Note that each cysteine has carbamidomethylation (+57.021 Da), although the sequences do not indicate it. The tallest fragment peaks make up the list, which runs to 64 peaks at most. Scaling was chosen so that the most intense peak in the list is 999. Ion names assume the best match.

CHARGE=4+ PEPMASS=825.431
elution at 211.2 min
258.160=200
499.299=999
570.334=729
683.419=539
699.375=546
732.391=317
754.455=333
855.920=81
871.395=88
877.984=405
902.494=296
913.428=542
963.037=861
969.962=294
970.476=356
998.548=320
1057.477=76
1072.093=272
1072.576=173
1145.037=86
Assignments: y4 at 499.299 | y5 +A at 570.334 | y6 +L at 683.419 | y7 +A at 754.455 | y16++ at 877.984 | y18++ +GI at 963.037 | y19++ +A at 998.548 | y20++ +F at 1072.093 | b10 at 1057.477 | y10-NH3 at 1072.576 | b18-NH3++ at 970.476 | a2 at 258.160
First choice: WVPQMAGSAEVFAGIQQRPGVTYAALAPNLR
ID confidence: fairly confident, 90%
Matched intensity: 70%; Bond coverage: 9 of 30; From protein: hydroxymethylglutaryl-CoA lyase (mvaB, Q88H25); Residues: 55-85; Measured neutral mass: 3297.695 Da; Residues whose order the peaks leave open: W1-E10, G14-I15, Q16-A24, P28-R31

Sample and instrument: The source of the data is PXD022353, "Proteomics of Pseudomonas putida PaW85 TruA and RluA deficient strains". organism=Pseudomonas putida KT2440. Conditions of this sample: strain: PaW85 (KT2440 isogenic); material: whole cells; genotype: truA deletion; medium: M9 glucose + casamino acids; time: mid-log phase. The protein sample was treated with trypsin for digestion. These spectra were measured on LTQ Orbitrap XL.